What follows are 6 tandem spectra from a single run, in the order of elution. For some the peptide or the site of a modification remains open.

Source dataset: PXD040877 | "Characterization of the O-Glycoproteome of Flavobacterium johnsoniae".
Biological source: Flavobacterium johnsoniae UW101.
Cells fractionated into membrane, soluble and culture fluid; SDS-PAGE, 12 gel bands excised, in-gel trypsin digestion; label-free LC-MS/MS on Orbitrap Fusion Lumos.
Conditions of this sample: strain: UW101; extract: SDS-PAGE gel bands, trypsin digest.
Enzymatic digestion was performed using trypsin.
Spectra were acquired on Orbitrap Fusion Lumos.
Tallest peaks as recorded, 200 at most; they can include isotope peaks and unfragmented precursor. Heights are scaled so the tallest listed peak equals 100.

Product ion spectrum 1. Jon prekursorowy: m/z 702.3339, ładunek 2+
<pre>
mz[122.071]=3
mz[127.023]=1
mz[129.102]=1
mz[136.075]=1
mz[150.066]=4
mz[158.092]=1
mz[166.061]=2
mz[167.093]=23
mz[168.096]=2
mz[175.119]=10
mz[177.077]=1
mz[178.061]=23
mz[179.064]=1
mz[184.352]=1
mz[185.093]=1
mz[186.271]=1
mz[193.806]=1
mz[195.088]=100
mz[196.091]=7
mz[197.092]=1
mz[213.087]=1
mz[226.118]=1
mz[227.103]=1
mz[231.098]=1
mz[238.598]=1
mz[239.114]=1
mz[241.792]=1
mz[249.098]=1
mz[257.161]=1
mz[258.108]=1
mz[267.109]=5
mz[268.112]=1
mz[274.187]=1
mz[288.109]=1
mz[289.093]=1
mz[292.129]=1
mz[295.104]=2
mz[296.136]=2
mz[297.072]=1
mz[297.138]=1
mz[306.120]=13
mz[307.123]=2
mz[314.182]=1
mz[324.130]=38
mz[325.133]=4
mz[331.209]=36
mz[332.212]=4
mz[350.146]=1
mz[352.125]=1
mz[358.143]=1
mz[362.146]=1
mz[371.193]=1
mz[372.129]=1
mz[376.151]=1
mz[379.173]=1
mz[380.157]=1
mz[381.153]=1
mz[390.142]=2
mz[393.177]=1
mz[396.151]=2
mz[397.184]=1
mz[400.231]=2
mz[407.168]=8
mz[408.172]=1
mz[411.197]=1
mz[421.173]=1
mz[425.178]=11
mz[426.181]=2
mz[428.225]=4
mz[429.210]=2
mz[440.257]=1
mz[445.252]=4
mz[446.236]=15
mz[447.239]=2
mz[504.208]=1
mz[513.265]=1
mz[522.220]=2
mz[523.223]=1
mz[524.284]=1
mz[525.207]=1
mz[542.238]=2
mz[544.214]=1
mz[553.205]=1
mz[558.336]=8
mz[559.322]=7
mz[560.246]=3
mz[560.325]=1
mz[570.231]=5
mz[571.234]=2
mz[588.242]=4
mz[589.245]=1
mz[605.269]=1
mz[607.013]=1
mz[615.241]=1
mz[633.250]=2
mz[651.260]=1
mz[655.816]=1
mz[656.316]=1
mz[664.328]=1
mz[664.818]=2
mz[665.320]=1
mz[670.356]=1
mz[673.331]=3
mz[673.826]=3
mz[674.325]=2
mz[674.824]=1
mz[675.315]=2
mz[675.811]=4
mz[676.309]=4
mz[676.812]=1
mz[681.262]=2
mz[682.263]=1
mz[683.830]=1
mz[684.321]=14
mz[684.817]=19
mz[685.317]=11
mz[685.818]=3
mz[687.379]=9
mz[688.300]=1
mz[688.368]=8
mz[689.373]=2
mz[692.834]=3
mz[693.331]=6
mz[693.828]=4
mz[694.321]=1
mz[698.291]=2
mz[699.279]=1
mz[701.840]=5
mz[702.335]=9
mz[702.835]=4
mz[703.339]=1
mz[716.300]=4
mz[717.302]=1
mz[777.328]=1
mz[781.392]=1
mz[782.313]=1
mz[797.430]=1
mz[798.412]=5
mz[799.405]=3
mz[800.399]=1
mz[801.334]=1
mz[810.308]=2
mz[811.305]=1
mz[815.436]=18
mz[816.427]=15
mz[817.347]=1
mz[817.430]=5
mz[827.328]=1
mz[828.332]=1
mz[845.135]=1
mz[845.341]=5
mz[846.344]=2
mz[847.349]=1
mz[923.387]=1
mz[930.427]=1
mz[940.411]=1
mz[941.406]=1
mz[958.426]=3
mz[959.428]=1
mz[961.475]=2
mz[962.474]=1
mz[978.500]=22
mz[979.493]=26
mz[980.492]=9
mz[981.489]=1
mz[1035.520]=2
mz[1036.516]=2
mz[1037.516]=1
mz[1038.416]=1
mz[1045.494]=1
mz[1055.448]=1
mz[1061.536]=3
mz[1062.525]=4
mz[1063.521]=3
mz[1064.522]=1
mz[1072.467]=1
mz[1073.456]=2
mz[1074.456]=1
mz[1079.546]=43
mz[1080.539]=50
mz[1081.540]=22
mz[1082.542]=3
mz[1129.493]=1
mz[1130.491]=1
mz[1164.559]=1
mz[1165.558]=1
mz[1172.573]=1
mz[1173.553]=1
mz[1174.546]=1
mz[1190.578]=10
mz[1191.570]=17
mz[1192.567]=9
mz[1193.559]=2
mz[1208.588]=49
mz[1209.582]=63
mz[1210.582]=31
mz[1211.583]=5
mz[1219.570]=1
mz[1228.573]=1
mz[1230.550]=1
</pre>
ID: GHETYQEIN(+0.98)GVR (confidence 0.75); GHETYQEINGVR with an M+1 precursor (confidence 0.25)
Identified fragments (best match): 136.075 imm Y; 158.092 y1-NH3; 167.093 a2; 168.096 a2 13C; 175.119 y1; 177.077 b2-H2O; 195.088 b2; 196.091 b2 13C; 197.092 b2 13C2; 213.087 ET-H2O internal; 231.098 ET internal; 239.114 HE-CO internal; 249.098 HE-H2O internal; 257.161 y2-NH3; 258.108 QE internal; 267.109 HE internal; 268.112 HE internal 13C; 274.187 y2; 292.129 YQ internal; 296.136 a3; 297.138 a3 13C; 306.120 b3-H2O; 307.123 b3-H2O 13C; 314.182 y3-NH3; 324.130 b3; 325.133 b3 13C; 331.209 y3; 332.212 y3 13C; 350.146 b6-NH3^2+; 371.193 QEI internal; 393.177 TYQ internal; 397.184 a4; 407.168 b4-H2O; 408.172 b4-H2O 13C; 421.173 YQE internal; 425.178 b4; 426.181 b4 13C; 428.225 y4-H2O; 429.210 y4-NH3; 446.236 y4; 447.239 y4 13C; 522.220 ETYQ internal; 523.223 ETYQ internal 13C; 559.322 y5; 560.246 a5; 560.325 y5 13C; 570.231 b5-H2O; 571.234 b5-H2O 13C; 588.242 b5; 589.245 b5 13C; 664.818 y11-H2O^2+; 665.320 y11-H2O^2+ 13C; 670.356 y6-H2O; 673.826 y11^2+; 674.325 y11^2+ 13C; 674.824 y11^2+ 13C2; 688.368 y6; 689.373 y6 13C; 693.331 parent-H2O^2+; 693.828 parent-H2O^2+ 13C; 698.291 b6-H2O; 699.279 b6-NH3; 702.335 parent^2+; 702.835 parent^2+ 13C; 703.339 parent^2+ 13C2; 716.300 b6; 717.302 b6 13C; 798.412 y7-H2O; 799.405 y7-NH3; 816.427 y7; 817.347 a7; 817.430 y7 13C; 827.328 b7-H2O; 828.332 b7-H2O 13C; 845.341 b7; 846.344 b7 13C; 847.349 b7 13C2; 930.427 a8; 940.411 b8-H2O; 941.406 b8-H2O 13C; 958.426 b8; 959.428 b8 13C; 961.475 y8-H2O; 962.474 y8-H2O 13C; 979.493 y8; 980.492 y8 13C; 981.489 y8 13C2; 1055.448 b9-H2O; 1062.525 y9-H2O; 1063.521 y9-H2O 13C; 1064.522 y9-H2O 13C2; 1073.456 b9; 1074.456 b9 13C; 1080.539 y9; 1081.540 y9 13C; 1082.542 y9 13C2; 1191.570 y10-H2O; 1192.567 y10-H2O 13C; 1209.582 y10; 1210.582 y10 13C; 1211.583 y10 13C2

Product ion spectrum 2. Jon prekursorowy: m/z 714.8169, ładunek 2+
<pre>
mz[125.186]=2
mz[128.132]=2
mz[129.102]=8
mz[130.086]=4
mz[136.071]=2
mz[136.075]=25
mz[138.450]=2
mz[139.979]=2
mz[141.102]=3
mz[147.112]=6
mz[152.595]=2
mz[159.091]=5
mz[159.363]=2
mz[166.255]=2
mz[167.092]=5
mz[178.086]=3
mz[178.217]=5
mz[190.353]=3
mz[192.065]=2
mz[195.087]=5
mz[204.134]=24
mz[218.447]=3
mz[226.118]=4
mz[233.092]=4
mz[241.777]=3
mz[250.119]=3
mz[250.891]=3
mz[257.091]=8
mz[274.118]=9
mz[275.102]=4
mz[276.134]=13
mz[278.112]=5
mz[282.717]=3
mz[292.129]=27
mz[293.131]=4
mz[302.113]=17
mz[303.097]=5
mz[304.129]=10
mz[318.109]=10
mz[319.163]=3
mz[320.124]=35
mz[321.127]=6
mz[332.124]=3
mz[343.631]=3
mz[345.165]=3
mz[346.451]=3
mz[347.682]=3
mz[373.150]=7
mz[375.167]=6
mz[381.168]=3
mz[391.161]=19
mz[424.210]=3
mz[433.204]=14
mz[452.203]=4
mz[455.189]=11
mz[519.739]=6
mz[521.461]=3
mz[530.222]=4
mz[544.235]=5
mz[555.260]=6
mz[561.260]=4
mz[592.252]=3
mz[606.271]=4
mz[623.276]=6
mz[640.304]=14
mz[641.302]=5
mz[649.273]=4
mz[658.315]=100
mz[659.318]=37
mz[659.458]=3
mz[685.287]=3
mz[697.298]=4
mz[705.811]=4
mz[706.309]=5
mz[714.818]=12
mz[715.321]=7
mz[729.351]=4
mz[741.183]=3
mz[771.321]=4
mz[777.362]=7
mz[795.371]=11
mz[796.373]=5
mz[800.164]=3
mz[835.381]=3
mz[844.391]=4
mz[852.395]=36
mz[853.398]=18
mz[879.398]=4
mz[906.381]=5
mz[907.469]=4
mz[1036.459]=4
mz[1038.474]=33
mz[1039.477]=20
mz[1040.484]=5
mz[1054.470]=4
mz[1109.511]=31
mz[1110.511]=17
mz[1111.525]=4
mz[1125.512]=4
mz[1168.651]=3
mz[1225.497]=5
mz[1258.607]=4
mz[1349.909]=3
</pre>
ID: (+42.01)-NYAWGHPQGGDGK (confidence 0.75)
Identified fragments: 129.102 y1-H2O; 130.086 y1-NH3; 136.075 imm Y; 147.112 y1; 159.091 imm W; 167.092 GH-CO internal; 195.087 GH internal; 204.134 y2; 226.118 PQ internal; 292.129 a2; 293.131 a2 13C; 302.113 b2-H2O; 303.097 b2-NH3; 319.163 y3; 320.124 b2; 321.127 b2 13C; 373.150 b3-H2O; 381.168 WGH internal; 391.161 b3; 433.204 y5; 452.203 AWGH internal; 455.189 PQGGD internal; 519.739 y10^2+; 544.235 y6-NH3; 555.260 y11^2+; 561.260 y6; 640.304 y7-H2O; 641.302 y7-H2O 13C; 658.315 y7; 659.318 y7 13C; 705.811 parent-H2O^2+; 706.309 parent-NH3^2+; 714.818 parent^2+; 715.321 parent^2+ 13C; 771.321 b6; 777.362 y8-H2O; 795.371 y8; 796.373 y8 13C; 852.395 y9; 853.398 y9 13C; 1038.474 y10; 1039.477 y10 13C; 1040.484 y10 13C2; 1109.511 y11; 1110.511 y11 13C; 1225.497 b11

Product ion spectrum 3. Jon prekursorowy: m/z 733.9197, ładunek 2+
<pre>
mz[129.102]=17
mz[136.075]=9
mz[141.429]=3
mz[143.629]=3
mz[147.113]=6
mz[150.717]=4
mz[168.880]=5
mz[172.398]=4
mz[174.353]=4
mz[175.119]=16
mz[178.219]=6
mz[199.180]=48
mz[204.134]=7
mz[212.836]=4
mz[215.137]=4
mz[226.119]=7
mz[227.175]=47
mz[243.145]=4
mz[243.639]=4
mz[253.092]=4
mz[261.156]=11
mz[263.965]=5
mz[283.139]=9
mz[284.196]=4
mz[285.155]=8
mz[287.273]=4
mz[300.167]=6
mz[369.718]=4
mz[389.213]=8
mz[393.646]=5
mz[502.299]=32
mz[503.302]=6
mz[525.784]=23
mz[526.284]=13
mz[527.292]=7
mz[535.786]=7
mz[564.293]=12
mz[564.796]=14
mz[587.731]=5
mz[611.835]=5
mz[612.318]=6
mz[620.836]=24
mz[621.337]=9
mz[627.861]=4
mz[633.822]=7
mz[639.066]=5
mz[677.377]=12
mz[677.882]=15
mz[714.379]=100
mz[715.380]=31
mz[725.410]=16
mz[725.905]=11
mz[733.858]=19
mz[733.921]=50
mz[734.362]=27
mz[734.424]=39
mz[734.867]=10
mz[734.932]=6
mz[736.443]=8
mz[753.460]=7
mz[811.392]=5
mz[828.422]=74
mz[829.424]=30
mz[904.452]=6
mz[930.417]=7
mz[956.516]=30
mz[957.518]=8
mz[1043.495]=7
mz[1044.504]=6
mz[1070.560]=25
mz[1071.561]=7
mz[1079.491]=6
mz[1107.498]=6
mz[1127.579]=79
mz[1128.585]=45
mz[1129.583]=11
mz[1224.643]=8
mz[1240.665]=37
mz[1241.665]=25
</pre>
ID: LLIGNKNPDLAE(+14.02)R (confidence 0.90)
Elemental formula: C64H111N19O20
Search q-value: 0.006
Order not shown by the fragments: P8-D9, A11-E12
Identified fragments: 175.119 y1; 199.180 a2; 227.175 b2; 243.145 NK internal; 284.196 LIG internal; 285.155 IGN internal; 300.167 y2-H2O; 389.213 y3; 502.299 y4; 503.302 y4 13C; 535.786 y9^2+; 564.293 y10^2+; 564.796 y10^2+ 13C; 611.835 y11-H2O^2+; 612.318 y11-NH3^2+; 620.836 y11^2+; 621.337 y11^2+ 13C; 677.377 y12^2+; 677.882 y12^2+ 13C; 714.379 y6; 715.380 y6 13C; 725.410 parent-NH3^2+; 725.905 parent-NH3^2+ 13C; 733.921 parent^2+; 734.424 parent^2+ 13C; 734.932 parent^2+ 13C2; 753.460 b7; 811.392 y7-NH3; 828.422 y7; 829.424 y7 13C; 956.516 y8; 957.518 y8 13C; 1070.560 y9; 1071.561 y9 13C; 1127.579 y10; 1128.585 y10 13C; 1129.583 y10 13C2; 1240.665 y11; 1241.665 y11 13C

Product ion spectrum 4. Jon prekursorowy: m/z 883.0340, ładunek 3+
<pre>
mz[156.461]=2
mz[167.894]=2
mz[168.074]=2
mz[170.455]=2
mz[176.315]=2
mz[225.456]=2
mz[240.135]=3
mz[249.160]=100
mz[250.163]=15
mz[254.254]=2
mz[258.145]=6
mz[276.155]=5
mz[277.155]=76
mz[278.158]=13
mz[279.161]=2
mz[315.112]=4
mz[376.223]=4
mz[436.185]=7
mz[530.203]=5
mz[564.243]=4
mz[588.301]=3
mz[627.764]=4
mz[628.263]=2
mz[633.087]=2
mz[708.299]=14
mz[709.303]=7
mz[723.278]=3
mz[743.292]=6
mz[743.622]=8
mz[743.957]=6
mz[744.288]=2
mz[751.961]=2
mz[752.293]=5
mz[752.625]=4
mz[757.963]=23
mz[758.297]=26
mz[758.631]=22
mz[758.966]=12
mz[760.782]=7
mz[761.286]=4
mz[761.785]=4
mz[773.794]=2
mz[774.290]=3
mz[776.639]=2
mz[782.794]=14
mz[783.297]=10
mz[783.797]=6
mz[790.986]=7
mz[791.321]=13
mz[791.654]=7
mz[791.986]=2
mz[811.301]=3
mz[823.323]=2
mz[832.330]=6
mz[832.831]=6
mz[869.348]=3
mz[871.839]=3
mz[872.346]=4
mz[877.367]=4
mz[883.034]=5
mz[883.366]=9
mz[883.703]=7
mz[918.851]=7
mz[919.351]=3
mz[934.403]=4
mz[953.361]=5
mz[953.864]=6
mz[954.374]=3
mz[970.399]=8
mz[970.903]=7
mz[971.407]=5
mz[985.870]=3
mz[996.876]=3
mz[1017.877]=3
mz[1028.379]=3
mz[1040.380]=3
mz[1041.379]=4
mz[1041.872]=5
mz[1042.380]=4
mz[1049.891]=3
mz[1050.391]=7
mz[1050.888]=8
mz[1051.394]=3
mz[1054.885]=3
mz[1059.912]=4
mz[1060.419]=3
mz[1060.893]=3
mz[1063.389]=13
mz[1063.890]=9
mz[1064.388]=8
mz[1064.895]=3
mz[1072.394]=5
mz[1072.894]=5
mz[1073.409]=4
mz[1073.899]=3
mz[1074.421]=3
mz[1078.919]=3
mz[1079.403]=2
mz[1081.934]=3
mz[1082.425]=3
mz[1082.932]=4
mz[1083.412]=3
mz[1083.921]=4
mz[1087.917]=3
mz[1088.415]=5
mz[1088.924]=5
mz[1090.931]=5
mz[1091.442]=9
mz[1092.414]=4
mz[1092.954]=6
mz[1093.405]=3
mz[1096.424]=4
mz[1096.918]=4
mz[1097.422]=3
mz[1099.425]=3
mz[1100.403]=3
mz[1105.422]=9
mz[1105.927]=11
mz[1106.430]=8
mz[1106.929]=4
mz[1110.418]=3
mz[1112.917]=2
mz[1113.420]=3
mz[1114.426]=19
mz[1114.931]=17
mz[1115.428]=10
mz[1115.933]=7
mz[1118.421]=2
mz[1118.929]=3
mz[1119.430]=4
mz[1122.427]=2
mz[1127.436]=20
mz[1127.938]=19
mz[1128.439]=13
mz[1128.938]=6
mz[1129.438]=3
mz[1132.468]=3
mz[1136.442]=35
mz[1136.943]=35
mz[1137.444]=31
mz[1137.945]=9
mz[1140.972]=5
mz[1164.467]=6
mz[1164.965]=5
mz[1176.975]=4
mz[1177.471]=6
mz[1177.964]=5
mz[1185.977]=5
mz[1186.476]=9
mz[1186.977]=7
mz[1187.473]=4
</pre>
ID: YIVPGC(+57.02)TNPQNPTGTWDGSGAC(+57.02)EK plus a calcium ion in place of two protons (+37.947 Da), site not determined (confidence 0.40)
Identified fragments: 249.160 a2; 250.163 a2 13C; 258.145 y2-H2O; 276.155 y2; 277.155 b2; 278.158 b2 13C; 279.161 b2 13C2; 315.112 PGC(+57.02) internal; 376.223 b3; 436.185 y3; 530.203 PGC(+57.02)TN internal; 564.243 y5; 708.299 y7; 709.303 y7 13C; 757.963 y21^3+; 758.297 y21^3+ 13C; 758.631 y21^3+ 13C2; 758.966 y21^3+ 13C3; 790.986 y22^3+; 791.321 y22^3+ 13C; 791.654 y22^3+ 13C2; 791.986 y22^3+ 13C3; 823.323 y15^2+; 871.839 y16^2+; 872.346 y16^2+ 13C; 877.367 parent-NH3^3+; 883.034 parent^3+; 883.366 parent^3+ 13C; 883.703 parent^3+ 13C2; 1050.391 y19-H2O^2+; 1050.888 y19-H2O^2+ 13C; 1051.394 y19-H2O^2+ 13C2; 1078.919 y20-H2O^2+; 1079.403 y20-NH3^2+; 1087.917 y20^2+; 1088.415 y20^2+ 13C; 1088.924 y20^2+ 13C2; 1127.436 y21-H2O^2+; 1127.938 y21-H2O^2+ 13C; 1128.439 y21-H2O^2+ 13C2; 1128.938 y21-H2O^2+ 13C3; 1136.442 y21^2+; 1136.943 y21^2+ 13C; 1137.444 y21^2+ 13C2; 1137.945 y21^2+ 13C3; 1176.975 y22-H2O^2+; 1177.471 y22-NH3^2+; 1177.964 y22-NH3^2+ 13C; 1185.977 y22^2+; 1186.476 y22^2+ 13C; 1186.977 y22^2+ 13C2; 1187.473 y22^2+ 13C3

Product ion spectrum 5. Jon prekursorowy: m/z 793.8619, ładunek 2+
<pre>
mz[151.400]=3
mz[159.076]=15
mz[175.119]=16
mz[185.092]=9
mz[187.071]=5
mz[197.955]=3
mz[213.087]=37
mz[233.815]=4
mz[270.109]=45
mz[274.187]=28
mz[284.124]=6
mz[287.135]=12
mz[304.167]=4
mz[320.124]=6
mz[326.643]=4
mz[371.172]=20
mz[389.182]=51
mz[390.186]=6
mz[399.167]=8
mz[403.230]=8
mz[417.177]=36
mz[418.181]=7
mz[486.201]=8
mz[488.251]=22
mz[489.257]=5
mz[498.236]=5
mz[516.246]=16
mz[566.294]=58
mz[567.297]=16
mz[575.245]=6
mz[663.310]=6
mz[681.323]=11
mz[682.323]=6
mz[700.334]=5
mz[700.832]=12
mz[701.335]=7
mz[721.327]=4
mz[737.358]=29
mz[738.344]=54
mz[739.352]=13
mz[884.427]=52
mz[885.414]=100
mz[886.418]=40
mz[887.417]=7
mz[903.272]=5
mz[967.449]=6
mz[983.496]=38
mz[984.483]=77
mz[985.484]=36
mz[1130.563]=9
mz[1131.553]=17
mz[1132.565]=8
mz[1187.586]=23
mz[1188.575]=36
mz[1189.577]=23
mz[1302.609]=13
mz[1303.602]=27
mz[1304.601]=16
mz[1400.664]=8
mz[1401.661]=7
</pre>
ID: DAPDGFVFGN(+0.98)YEVR (confidence 0.99)
Elemental formula: C72H99N17O24
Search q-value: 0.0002
Order not shown by the fragments: D1-A2
Identified fragments: 159.076 a2; 175.119 y1; 185.092 PD-CO internal; 187.071 b2; 213.087 PD internal; 270.109 PDG internal; 274.187 y2; 284.124 b3; 304.167 GFV internal; 320.124 DGF internal; 403.230 y3; 417.177 PDGF internal; 418.181 PDGF internal 13C; 516.246 PDGFV internal; 566.294 y4; 567.297 y4 13C; 663.310 y5-H2O; 681.323 y5; 682.323 y5 13C; 700.832 y12^2+; 701.335 y12^2+ 13C; 738.344 y6; 739.352 y6 13C; 885.414 y7; 886.418 y7 13C; 887.417 y7 13C2; 967.449 y8-NH3; 984.483 y8; 985.484 y8 13C; 1131.553 y9; 1132.565 y9 13C; 1188.575 y10; 1189.577 y10 13C; 1303.602 y11; 1304.601 y11 13C; 1400.664 y12; 1401.661 y12 13C

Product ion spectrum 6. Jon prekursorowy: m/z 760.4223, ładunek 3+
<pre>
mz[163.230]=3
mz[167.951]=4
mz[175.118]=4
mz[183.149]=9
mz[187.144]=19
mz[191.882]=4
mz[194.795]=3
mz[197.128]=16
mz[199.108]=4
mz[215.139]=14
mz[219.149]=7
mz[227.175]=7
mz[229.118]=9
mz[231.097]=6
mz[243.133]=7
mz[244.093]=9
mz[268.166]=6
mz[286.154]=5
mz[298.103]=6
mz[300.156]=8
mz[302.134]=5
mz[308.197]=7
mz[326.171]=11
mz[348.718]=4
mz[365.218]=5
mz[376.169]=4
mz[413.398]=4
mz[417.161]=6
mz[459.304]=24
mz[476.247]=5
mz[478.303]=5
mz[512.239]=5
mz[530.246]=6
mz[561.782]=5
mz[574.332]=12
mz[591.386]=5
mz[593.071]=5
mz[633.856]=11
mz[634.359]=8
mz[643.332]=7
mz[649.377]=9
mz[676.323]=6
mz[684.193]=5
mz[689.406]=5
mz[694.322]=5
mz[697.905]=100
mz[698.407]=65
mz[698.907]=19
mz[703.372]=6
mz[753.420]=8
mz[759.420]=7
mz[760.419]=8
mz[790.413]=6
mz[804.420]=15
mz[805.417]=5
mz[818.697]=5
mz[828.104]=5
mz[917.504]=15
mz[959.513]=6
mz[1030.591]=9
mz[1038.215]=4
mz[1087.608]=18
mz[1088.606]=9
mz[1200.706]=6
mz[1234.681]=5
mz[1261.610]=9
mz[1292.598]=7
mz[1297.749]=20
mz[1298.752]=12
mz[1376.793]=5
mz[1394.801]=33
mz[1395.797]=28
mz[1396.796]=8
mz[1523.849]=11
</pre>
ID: ITEADLIEPPIGIITEN(+0.98)GVRK (confidence 0.99)
Elemental formula: C101H171N25O34
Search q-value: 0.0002
Order not shown by the fragments: I1-T2, E3-D5, G18-K21
Identified fragments: 187.144 a2; 197.128 b2-H2O; 215.139 b2; 227.175 LI internal; 229.118 DL internal; 231.097 TE internal; 243.133 IE internal; 268.166 PIG internal; 300.156 ADL internal; 302.134 TEA internal; 308.197 PPI internal; 326.171 b3-H2O; 365.218 PPIG internal; 417.161 TEAD internal; 459.304 y4; 478.303 PPIGI internal; 512.239 b5-H2O; 530.246 b5; 574.332 y5; 591.386 PPIGII internal; 643.332 b6; 649.377 y12^2+; 697.905 y13^2+; 698.407 y13^2+ 13C; 698.907 y13^2+ 13C2; 703.372 y6; 753.420 y14-H2O^2+; 760.419 parent^3+; 804.420 y7; 805.417 y7 13C; 917.504 y8; 1030.591 y9; 1087.608 y10; 1088.606 y10 13C; 1200.706 y11; 1297.749 y12; 1298.752 y12 13C; 1376.793 y13-H2O; 1394.801 y13; 1395.797 y13 13C; 1396.796 y13 13C2; 1523.849 y14